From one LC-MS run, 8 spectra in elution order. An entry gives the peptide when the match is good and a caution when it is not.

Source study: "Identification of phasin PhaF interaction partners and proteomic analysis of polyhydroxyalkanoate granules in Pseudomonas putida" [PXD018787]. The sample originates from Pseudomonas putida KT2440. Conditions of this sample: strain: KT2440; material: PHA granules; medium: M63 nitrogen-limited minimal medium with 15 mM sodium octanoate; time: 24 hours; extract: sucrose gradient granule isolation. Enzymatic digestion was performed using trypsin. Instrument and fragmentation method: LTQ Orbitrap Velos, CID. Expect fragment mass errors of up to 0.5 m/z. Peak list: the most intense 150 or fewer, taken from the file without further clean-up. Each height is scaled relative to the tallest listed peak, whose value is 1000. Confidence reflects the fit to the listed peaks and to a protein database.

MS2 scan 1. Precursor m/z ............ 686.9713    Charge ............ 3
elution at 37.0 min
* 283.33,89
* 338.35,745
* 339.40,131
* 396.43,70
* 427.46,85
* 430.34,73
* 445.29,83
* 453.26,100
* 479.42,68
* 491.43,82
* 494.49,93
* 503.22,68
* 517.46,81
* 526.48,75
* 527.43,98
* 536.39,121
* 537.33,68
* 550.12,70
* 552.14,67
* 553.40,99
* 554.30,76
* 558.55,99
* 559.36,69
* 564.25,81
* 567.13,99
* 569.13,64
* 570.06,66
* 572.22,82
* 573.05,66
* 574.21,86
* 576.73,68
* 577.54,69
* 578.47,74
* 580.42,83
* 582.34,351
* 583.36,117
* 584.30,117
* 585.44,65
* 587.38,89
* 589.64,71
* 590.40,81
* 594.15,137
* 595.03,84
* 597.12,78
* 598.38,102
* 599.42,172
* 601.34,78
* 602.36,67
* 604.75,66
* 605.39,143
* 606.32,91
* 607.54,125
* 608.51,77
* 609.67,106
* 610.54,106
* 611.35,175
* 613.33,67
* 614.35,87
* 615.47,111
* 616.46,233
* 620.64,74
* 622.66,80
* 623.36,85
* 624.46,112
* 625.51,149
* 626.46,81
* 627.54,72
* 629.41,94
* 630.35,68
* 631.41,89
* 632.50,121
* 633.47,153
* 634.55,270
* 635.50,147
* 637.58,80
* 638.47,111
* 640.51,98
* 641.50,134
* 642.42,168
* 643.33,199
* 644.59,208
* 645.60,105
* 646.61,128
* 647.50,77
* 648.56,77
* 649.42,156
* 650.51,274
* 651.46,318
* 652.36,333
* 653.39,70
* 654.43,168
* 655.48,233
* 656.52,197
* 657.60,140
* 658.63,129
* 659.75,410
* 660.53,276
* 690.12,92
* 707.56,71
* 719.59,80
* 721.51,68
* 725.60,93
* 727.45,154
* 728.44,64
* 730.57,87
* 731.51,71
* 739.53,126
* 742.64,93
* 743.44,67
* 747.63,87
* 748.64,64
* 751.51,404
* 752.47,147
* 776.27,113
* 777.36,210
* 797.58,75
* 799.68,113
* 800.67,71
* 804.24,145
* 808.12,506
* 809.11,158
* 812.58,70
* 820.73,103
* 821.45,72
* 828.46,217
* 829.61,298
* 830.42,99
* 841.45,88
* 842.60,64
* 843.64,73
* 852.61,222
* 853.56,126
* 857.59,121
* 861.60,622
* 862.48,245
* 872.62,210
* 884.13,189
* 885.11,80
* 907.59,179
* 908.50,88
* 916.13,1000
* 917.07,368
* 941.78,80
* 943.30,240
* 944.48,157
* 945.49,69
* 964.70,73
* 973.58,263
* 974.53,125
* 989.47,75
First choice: unassigned

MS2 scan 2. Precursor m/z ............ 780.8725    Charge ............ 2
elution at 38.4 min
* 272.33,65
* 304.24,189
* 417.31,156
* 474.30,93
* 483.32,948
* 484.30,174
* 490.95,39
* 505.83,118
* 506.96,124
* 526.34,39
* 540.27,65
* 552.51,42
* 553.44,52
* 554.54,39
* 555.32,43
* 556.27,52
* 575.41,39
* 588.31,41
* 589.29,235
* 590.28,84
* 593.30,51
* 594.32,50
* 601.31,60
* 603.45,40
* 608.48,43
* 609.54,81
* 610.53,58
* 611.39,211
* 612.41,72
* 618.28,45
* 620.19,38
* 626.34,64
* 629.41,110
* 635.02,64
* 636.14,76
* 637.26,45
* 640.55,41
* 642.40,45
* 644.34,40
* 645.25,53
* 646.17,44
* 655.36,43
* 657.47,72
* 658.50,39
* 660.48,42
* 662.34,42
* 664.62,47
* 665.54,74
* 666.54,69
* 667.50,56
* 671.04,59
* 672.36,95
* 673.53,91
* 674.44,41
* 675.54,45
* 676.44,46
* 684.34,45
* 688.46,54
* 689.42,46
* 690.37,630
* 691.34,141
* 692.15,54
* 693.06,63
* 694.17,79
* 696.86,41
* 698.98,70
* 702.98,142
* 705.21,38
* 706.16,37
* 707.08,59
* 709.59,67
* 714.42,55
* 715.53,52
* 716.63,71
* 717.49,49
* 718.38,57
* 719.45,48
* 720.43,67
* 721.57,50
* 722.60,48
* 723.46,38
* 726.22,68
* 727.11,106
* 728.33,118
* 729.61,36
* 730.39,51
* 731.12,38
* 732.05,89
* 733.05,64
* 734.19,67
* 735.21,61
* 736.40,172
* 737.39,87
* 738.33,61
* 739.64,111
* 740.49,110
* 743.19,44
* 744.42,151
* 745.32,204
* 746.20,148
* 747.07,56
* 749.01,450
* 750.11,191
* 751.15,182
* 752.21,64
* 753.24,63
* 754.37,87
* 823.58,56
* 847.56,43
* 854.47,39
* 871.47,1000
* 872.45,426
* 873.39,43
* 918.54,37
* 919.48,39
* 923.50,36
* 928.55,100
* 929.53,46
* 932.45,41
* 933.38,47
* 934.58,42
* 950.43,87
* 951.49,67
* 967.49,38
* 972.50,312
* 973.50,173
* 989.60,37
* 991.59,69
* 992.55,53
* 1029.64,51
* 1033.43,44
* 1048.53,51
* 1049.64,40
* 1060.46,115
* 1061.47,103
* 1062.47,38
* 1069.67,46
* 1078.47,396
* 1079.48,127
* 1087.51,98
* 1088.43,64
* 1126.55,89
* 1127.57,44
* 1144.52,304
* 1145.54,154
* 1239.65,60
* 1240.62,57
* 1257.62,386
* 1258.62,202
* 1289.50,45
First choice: (+57.02)-VM(+15.99)LGDTPYQPNPR 85%; or another sequence or form 15%
Fragment ions: 304.24 (b2) | 417.31 (b3) | 474.30 (b4) | 483.32 (y4) | 484.30 (y4 isotope) | 589.29 (b5) | 590.28 (b5 isotope) | 593.30 (y5-H2O) | 611.39 (y5) | 612.41 (y5 isotope) | 629.41 (y11++) | 672.36 (b6-H2O) | 690.37 (b6) | 691.34 (b6 isotope) | 702.98 (y12++) | 854.47 (y7-NH3) | 871.47 (y7) | 872.45 (y7 isotope) | 932.45 (b8-H2O) | 950.43 (b8) | 951.49 (b8 isotope) | 972.50 (y8) | 973.50 (y8 isotope) | 1060.46 (b9-H2O) | 1078.47 (b9) | 1079.48 (b9 isotope) | 1087.51 (y9) | 1088.43 (y9 isotope) | 1126.55 (y10-H2O) | 1144.52 (y10) | 1145.54 (y10 isotope) | 1239.65 (y11-H2O) | 1257.62 (y11) | 1258.62 (y11 isotope)

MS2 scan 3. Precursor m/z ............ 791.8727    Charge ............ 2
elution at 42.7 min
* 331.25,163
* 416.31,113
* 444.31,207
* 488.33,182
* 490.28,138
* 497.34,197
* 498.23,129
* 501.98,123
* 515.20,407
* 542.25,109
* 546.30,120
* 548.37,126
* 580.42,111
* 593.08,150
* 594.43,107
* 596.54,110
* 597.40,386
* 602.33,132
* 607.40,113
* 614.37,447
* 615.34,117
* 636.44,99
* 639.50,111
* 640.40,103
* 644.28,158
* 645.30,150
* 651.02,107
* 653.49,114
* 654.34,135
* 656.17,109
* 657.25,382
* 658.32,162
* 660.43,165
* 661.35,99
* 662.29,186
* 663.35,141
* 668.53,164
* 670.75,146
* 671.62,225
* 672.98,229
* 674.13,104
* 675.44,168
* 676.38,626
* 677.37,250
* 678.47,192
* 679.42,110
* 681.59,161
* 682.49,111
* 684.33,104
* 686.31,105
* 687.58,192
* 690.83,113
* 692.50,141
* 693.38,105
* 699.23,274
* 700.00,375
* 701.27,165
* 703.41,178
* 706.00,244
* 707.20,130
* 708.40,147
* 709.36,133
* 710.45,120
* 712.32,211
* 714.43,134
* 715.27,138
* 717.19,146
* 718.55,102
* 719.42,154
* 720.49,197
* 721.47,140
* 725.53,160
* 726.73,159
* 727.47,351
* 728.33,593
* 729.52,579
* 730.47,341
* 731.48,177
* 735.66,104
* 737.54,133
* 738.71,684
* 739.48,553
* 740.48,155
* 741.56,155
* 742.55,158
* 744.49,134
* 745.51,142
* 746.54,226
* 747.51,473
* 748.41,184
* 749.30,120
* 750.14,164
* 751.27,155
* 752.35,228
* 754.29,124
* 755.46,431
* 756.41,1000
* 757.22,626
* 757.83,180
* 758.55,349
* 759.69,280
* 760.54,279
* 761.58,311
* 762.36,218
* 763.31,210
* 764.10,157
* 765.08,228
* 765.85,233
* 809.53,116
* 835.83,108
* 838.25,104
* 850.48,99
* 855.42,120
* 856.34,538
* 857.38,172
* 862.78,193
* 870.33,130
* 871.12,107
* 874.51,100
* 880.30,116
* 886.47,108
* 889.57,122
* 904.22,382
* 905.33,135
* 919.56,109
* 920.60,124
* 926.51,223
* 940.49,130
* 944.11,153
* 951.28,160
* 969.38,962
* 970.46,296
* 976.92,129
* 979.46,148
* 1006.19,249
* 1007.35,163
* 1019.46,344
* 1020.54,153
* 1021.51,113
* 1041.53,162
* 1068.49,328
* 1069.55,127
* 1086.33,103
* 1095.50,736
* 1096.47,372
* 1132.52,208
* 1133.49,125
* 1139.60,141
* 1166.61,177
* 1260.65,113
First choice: (+57.02)-TGDIAVIQADGYM(+15.99)R 40%; or TGD(+57.02)IAVIQADGYM(+15.99)R 30%; or another sequence or form 30%
Too few site-determining ions to place the modification firmly.
Fragment ions under the best match: 515.20 (b5) | 542.25 (y4) | 614.37 (b6) | 615.34 (b6 isotope) | 657.25 (y5) | 658.32 (y5 isotope) | 727.47 (b7) | 728.33 (y6) | 855.42 (b8) | 856.34 (y7) | 857.38 (y7 isotope) | 926.51 (b9) | 969.38 (y8) | 970.46 (y8 isotope) | 1041.53 (b10) | 1068.49 (y9) | 1069.55 (y9 isotope) | 1139.60 (y10)

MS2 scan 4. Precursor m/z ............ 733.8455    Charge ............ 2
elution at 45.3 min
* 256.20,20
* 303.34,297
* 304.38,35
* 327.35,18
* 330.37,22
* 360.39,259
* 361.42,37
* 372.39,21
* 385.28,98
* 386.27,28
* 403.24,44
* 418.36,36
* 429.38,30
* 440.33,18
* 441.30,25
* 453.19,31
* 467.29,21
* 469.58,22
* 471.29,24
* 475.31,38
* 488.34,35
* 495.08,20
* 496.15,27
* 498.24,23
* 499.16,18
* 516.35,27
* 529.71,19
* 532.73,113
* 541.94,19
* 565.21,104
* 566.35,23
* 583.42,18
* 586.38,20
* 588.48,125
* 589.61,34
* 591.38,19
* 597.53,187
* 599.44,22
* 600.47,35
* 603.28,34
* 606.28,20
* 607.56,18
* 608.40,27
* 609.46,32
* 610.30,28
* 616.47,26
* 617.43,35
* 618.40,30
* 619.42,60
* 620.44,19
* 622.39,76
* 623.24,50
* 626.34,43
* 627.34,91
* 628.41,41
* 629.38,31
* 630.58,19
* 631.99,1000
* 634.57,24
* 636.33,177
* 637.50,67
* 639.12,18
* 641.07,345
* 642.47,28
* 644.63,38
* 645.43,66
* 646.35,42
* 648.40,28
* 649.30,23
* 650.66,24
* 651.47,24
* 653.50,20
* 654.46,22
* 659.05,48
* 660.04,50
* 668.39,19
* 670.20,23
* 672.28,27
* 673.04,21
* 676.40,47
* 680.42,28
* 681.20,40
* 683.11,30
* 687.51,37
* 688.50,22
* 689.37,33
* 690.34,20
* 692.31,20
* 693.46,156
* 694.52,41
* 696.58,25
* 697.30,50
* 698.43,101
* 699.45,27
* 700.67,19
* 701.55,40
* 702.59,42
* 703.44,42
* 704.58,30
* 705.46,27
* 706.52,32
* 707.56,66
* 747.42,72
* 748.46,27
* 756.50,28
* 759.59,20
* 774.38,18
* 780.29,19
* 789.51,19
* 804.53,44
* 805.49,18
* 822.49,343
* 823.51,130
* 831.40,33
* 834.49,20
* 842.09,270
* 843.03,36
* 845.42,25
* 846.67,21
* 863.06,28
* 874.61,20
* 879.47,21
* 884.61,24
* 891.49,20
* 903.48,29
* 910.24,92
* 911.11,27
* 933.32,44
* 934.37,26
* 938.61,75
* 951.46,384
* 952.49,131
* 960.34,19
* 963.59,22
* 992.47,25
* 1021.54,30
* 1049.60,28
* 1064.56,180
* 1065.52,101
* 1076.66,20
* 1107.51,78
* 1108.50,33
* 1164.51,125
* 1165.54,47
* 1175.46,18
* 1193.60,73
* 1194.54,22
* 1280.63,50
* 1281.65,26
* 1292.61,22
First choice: WSELEEAFD(+57.02)KR 30%; or WSELEE(+57.02)AFDKR 25%; or WSELEEAFDK(+57.02)R 15%; or another sequence or form 30%
Too few site-determining ions to place the modification firmly.
Fragment ions under the best match: 256.20 (b2-H2O) | 303.34 (y2) | 385.28 (b3-H2O) | 386.27 (b3-H2O isotope) | 403.24 (b3) | 475.31 (y3) | 488.34 (a4) | 498.24 (b4-H2O) | 516.35 (b4) | 532.73 (y8++) | 588.48 (y9-H2O++) | 597.53 (y9++) | 622.39 (y4) | 627.34 (b5-H2O) | 628.41 (b5-H2O isotope) | 631.99 (y10-H2O++) | 641.07 (y10++) | 645.43 (b5) | 676.40 (y5-NH3) | 693.46 (y5) | 694.52 (y5 isotope) | 774.38 (b6) | 822.49 (y6) | 823.51 (y6 isotope) | 845.42 (b7) | 951.46 (y7) | 952.49 (y7 isotope) | 992.47 (b8) | 1064.56 (y8) | 1065.52 (y8 isotope) | 1164.51 (b9) | 1165.54 (b9 isotope) | 1193.60 (y9) | 1194.54 (y9 isotope) | 1280.63 (y10) | 1281.65 (y10 isotope) | 1292.61 (b10)

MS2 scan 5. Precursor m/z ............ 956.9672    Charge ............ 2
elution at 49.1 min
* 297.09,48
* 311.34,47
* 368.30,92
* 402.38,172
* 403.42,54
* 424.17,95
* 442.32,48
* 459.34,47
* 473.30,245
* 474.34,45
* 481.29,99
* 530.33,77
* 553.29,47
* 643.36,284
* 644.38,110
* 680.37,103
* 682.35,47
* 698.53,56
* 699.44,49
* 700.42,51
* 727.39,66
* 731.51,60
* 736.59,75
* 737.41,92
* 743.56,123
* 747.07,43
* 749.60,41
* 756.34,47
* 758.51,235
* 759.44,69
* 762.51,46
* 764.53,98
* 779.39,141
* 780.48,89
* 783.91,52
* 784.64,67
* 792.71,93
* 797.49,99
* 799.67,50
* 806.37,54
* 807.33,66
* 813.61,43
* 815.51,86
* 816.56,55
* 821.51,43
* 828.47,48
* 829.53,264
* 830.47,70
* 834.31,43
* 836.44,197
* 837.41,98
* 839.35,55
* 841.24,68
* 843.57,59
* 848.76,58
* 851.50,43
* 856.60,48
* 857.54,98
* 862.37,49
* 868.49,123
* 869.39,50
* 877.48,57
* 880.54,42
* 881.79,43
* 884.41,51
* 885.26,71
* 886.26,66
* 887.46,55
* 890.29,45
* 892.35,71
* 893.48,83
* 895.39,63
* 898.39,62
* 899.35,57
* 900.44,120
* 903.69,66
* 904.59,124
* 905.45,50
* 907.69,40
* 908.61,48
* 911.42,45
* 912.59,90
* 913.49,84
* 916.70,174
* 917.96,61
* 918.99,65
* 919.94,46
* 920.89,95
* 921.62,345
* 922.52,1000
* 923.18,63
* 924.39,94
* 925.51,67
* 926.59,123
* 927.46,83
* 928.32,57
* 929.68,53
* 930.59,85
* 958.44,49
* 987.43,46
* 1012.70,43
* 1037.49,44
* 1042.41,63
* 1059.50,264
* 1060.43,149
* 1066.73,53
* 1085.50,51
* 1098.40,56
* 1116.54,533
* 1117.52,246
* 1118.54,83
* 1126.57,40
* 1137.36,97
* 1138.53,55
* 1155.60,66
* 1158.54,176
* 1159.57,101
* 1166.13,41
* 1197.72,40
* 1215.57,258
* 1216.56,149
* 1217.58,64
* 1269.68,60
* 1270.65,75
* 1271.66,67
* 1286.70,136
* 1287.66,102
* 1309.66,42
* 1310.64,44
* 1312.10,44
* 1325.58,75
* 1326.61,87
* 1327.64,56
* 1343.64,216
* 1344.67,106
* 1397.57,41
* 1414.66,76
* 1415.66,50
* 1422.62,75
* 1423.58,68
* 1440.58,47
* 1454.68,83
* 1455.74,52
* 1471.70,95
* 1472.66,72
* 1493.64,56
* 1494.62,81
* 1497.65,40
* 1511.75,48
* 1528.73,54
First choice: EAGALQQVDD(+57.02)ADGLAGAVR 45%; or EAGALQQVD(+57.02)DADGLAGAVR 30%; or another sequence or form 25%
Too few site-determining ions to place the modification firmly.
Fragment ions under the best match: 402.38 (y4) | 403.42 (y4 isotope) | 424.17 (b5-H2O) | 442.32 (b5) | 473.30 (y5) | 474.34 (y5 isotope) | 553.29 (b6-NH3) | 643.36 (y7) | 644.38 (y7 isotope) | 680.37 (b7-H2O) | 758.51 (y8) | 759.44 (y8 isotope) | 779.39 (b8-H2O) | 797.49 (b8) | 829.53 (y9) | 830.47 (y9 isotope) | 895.39 (b9-NH3) | 912.59 (b9) | 1116.54 (y11) | 1117.52 (y11 isotope) | 1155.60 (b11) | 1215.57 (y12) | 1216.56 (y12 isotope) | 1270.65 (b12) | 1271.66 (b12 isotope) | 1309.66 (b13-H2O) | 1310.64 (b13-NH3) | 1326.61 (y13-NH3) | 1327.64 (b13) | 1343.64 (y13) | 1344.67 (y13 isotope) | 1422.62 (b14-H2O) | 1440.58 (b14) | 1454.68 (y14-NH3) | 1455.74 (y14-NH3 isotope) | 1471.70 (y14) | 1472.66 (y14 isotope) | 1493.64 (b15-H2O) | 1494.62 (b15-NH3) | 1511.75 (b15)

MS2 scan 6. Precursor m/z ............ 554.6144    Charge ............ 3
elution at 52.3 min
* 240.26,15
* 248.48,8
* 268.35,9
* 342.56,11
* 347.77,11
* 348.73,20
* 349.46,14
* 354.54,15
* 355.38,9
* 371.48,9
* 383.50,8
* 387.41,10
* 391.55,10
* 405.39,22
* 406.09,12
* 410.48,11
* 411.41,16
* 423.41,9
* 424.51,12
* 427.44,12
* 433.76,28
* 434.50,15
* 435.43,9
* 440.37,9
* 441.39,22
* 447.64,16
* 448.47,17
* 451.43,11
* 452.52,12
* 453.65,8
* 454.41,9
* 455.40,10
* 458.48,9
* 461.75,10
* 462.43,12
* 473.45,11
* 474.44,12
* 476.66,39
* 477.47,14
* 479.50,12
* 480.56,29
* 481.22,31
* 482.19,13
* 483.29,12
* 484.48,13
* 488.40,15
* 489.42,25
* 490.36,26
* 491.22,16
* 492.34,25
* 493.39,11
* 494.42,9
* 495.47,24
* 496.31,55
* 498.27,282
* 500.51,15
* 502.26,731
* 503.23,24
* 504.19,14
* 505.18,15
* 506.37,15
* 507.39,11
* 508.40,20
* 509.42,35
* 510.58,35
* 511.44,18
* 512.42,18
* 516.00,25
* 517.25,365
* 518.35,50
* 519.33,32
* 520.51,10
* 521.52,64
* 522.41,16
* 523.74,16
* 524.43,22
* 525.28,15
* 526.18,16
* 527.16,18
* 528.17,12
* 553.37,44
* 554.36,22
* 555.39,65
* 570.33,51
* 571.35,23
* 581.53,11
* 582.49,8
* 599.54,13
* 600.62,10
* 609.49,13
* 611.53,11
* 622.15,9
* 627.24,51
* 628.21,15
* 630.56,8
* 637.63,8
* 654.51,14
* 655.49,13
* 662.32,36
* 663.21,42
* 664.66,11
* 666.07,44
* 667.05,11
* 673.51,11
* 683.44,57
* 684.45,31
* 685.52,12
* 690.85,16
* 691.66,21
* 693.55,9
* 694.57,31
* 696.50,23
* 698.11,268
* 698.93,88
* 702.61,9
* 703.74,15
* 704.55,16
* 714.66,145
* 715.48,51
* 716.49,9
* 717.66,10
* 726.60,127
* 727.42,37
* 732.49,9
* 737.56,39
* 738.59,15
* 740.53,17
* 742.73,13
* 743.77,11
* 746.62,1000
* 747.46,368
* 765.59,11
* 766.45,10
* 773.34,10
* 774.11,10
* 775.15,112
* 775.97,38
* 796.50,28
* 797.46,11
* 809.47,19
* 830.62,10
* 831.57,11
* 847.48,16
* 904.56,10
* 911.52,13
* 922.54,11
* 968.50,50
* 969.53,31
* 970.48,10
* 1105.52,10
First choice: unknown

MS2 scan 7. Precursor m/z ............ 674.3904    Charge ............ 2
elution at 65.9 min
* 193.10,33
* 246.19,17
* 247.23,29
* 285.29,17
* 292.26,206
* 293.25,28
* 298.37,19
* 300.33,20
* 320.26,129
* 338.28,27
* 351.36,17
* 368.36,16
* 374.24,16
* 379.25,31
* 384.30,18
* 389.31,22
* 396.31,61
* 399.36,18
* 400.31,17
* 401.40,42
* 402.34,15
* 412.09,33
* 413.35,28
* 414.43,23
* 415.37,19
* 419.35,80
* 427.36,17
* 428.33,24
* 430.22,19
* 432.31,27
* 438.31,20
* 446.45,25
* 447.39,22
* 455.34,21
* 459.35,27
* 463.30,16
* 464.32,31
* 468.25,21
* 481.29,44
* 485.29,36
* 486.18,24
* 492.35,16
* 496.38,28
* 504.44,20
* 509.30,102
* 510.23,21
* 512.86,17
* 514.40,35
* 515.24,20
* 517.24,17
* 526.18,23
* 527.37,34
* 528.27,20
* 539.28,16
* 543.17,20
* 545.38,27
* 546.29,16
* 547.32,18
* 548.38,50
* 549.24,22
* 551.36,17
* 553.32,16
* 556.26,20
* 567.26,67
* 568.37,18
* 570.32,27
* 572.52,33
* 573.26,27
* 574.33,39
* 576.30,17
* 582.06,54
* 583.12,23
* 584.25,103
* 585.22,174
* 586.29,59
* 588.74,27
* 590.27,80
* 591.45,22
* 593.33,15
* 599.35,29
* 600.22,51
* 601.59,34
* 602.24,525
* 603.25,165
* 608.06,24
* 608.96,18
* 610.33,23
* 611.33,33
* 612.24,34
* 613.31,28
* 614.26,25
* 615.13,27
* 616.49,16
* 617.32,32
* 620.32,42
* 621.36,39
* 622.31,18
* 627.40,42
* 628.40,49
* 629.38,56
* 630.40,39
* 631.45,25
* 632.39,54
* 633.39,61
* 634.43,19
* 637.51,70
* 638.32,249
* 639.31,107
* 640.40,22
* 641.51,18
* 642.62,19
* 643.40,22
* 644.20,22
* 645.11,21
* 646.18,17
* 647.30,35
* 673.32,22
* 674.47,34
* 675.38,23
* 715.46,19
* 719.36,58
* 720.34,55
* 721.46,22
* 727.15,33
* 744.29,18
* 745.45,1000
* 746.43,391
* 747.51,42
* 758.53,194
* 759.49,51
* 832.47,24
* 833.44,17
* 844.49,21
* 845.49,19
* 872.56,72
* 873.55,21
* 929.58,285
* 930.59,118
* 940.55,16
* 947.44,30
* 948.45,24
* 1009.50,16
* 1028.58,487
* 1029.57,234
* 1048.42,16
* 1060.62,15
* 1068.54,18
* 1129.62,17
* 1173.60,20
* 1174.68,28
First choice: (+57.02)-YVVGNPLFLLR 65%; or another sequence or form 35%
Fragment ions: 193.10 (a1) | 292.26 (a2) | 320.26 (b2) | 401.40 (y3) | 402.34 (y3 isotope) | 419.35 (b3) | 548.38 (y4) | 549.24 (y4 isotope) | 573.26 (b5-NH3) | 590.27 (b5) | 591.45 (b5 isotope) | 758.53 (y6) | 759.49 (y6 isotope) | 872.56 (y7) | 873.55 (y7 isotope) | 929.58 (y8) | 930.59 (y8 isotope) | 947.44 (b8) | 1028.58 (y9) | 1029.57 (y9 isotope)

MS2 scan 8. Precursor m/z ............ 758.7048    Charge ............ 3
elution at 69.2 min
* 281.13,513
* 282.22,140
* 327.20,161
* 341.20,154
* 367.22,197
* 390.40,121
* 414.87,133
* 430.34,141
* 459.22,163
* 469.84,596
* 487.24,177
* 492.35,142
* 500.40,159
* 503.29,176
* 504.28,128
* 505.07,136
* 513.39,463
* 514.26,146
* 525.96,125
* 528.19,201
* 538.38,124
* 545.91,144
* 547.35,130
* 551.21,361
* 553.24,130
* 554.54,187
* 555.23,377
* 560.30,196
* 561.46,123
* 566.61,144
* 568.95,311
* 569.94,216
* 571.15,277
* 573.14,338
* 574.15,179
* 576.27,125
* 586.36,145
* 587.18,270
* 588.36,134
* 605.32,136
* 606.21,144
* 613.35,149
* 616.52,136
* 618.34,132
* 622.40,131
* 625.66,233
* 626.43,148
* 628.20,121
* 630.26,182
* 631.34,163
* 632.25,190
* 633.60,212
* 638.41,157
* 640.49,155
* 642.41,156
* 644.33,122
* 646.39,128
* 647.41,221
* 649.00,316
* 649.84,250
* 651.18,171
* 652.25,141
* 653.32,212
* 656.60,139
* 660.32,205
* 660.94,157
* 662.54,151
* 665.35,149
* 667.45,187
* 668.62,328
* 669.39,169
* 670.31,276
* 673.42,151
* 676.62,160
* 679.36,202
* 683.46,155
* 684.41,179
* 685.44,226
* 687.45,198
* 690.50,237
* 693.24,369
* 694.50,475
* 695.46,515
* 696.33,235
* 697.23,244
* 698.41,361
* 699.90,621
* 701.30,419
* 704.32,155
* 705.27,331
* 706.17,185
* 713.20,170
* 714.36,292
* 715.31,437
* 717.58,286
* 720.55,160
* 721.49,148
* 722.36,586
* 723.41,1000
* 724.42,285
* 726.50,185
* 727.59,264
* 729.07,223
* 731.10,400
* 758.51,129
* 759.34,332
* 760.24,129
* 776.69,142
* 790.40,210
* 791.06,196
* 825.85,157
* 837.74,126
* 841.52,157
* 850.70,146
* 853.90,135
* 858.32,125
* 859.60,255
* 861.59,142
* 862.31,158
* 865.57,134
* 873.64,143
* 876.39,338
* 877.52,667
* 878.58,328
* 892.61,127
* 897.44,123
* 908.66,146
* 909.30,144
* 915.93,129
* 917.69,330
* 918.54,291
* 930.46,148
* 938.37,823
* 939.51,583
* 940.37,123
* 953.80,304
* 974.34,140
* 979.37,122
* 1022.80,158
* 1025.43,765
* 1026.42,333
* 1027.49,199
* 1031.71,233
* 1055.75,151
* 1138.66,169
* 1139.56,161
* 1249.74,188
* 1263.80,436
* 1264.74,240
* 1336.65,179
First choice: IVDLSYANPYLSPFDEFQR 99%
Fragment ions: 469.84 (y7++) | 487.24 (b9++) | 513.39 (y8++) | 528.19 (b5) | 568.95 (b10++) | 668.62 (b12++) | 694.50 (y5) | 699.90 (y11++) | 717.58 (b13++) | 791.06 (b14++) | 841.52 (y6) | 876.39 (b8) | 917.69 (y15++) | 938.37 (y7) | 939.51 (y7 isotope) | 1025.43 (y8) | 1026.42 (y8 isotope) | 1031.71 (y17++) | 1138.66 (y9) | 1249.74 (b11) | 1336.65 (b12)